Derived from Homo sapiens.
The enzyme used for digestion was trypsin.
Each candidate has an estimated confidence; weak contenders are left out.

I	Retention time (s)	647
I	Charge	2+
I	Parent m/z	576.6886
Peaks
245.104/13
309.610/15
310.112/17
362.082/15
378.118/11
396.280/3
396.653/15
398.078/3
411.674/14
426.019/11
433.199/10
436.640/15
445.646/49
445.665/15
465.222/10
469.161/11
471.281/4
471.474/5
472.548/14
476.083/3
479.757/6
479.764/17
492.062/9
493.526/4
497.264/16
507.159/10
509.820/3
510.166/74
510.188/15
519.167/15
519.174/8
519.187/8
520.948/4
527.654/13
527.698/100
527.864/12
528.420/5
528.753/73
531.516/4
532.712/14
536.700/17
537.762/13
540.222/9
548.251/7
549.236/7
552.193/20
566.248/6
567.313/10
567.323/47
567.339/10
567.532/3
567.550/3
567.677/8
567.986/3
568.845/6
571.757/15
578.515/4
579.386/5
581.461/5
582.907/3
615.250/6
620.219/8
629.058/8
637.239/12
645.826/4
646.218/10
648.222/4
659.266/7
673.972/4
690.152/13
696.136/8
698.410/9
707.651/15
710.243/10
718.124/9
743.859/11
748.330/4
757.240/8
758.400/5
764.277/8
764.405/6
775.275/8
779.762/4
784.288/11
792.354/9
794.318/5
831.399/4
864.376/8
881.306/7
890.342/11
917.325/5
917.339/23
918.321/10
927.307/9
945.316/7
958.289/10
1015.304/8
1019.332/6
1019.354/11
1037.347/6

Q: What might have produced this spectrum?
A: HGS(+79.97)FHEDED, confident

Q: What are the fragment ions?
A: 527.698 -> precursor-H3PO4++; 510.166 -> b8++; 445.646 -> b7++; 436.640 -> b7-H2O++; 362.082 -> b3; 396.653 -> b7-H3PO4++; 378.118 -> y3; 958.289 -> y7; 646.218 -> b5; 507.159 -> y4; 567.677 -> precursor-H2O++; 757.240 -> b6-H2O; 1015.304 -> y8; 1019.332 -> b8; 917.325 -> y8-H3PO4

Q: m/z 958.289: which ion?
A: At m/z 958.289 the ion is y7, which denotes the last 7 residues (SFHEDED), charge 1+.

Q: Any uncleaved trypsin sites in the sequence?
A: No missed cleavages.